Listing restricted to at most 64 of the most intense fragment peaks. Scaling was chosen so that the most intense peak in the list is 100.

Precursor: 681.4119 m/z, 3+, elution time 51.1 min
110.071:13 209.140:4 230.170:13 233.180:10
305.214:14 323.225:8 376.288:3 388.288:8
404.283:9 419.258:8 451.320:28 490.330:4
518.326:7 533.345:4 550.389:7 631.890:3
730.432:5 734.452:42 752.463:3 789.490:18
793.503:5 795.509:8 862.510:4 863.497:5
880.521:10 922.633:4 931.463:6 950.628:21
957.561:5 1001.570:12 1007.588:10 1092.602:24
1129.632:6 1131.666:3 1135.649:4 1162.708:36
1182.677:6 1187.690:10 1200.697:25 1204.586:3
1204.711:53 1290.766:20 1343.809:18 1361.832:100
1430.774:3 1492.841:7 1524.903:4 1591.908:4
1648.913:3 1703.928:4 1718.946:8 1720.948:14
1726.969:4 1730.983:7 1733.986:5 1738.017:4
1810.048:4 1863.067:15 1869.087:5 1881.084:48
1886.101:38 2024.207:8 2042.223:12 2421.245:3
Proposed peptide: [TMTpro]-NVK[TMTpro]PDQW[Oxidation]VK[TMTpro] [0.90]
Modified residues: a TMTpro tag on the N-terminus, a TMTpro tag on K3, oxidation on W7 and a TMTpro tag on K9 | Elemental formula: C75[13C]21H155N17[15N]6O24 | Calculated monoisotopic mass: 2041.2142 Da | Precursor error: -0.2 ppm | Explained intensity: 33% | Bond coverage: 7 of 8 | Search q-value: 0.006 | Precursor neutral mass: 2041.214 Da | Residues whose order the peaks leave open: P4-D5
Fragment assignments: {"y1 +K[TMTpro]": 451.320, "y2 +V": 550.389, "y3 +W[Oxidation]": 752.463, "y4 +Q": 880.521, "y6 +PD": 1092.602, "y7 +K[TMTpro]": 1524.903, "b1 +[TMTpro]-N": 419.258, "b2 +V": 518.326, "b3 +K[TMTpro]": 950.628, "b5 +PD": 1162.708, "b6 +Q": 1290.766, "b7 +W[Oxidation]": 1492.841, "b8 +V": 1591.908, "y3-H2O": 734.452, "y4-H2O": 862.510, "y4-NH3": 863.497, "a2": 490.330, "a3": 922.633, "precursor": 2042.223, "intact tag": 305.214}

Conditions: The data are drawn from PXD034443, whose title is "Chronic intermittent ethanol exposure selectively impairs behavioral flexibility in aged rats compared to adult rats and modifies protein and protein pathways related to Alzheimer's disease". The biological source of the sample is Rattus norvegicus. Recorded for this sample: material: hippocampus; time: young adult (8 weeks old at start); tmt mix: ethanol gavage and water gavage rats; fraction: 12. Peptides were produced with trypsin as the protease. What were the spectra measured on? Q Exactive HF.